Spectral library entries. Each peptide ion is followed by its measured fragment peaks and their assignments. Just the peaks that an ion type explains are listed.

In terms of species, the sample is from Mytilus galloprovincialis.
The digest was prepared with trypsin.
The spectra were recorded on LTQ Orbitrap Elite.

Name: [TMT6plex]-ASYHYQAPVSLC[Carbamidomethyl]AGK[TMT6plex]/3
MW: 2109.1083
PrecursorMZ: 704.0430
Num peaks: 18
110.071 48 H immonium
136.076 24 Y immonium
230.170 12 intact tag
284.161 9 PVS internal
376.277 7 y1
388.240 13 b2
433.298 21 y2
504.335 27 y3
523.307 13 a3
551.303 100 b3
660.367 22 a4
664.366 41 y4
688.361 73 b4
777.452 20 y5
851.424 17 b5
864.480 59 y6
979.492 15 b6
1060.601 24 y8
How sure: 0.99